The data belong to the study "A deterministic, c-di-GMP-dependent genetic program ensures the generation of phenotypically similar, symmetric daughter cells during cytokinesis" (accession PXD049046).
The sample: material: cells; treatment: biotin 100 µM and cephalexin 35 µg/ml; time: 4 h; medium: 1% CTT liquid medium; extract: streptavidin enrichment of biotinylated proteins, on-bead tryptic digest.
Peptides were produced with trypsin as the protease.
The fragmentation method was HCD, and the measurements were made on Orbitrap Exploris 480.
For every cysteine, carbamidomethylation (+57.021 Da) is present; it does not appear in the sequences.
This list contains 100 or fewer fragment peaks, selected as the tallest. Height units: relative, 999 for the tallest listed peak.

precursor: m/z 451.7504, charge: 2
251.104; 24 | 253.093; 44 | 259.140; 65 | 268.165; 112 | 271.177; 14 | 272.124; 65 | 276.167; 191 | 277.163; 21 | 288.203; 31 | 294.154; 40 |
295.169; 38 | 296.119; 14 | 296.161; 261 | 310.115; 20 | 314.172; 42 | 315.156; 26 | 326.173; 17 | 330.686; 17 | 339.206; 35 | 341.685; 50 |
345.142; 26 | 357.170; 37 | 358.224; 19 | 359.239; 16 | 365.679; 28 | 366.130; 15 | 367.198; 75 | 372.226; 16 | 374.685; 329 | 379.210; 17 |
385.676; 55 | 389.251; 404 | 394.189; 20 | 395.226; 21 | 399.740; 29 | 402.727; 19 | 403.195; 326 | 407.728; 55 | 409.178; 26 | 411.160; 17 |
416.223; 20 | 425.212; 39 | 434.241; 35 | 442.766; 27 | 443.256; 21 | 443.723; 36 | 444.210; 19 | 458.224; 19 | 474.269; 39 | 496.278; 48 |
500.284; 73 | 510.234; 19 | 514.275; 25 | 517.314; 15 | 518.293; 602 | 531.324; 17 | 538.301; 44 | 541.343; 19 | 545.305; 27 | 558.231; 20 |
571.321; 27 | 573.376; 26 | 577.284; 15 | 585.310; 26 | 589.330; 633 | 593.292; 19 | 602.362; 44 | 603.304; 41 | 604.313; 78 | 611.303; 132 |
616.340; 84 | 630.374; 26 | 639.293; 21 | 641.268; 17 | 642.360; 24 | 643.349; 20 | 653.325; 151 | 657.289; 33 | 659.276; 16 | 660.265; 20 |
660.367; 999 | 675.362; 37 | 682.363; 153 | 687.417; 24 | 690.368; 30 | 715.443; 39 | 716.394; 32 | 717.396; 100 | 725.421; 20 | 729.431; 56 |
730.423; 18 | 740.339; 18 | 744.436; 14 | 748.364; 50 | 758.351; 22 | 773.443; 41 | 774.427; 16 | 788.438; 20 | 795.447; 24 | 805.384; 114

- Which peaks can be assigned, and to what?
  - 259.140: y(2)-NH3
- 272.124: int. AAE
- 276.167: y(2)
- 295.169: y(5)^2
- 296.161: b(3)-H2O
- 314.172: b(3)
- 330.686: y(6)^2
- 367.198: b(4)-H2O
- 372.226: y(3)-NH3
- 389.251: y(3)
- 500.284: y(4)-H2O
- 518.293: y(4)
- 571.321: y(5)-H2O
- 589.330: y(5)
- 642.360: y(6)-H2O
- 660.367: y(6)

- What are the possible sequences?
  ELAAEITR 99%
Further peaks fit a co-eluting peptide: SYDIYSR, charge 2, m/z 452.21; its peaks: b(2) 251.104, b(3) 366.130, y(3) 425.212, y(4) 538.301, y(5) 653.325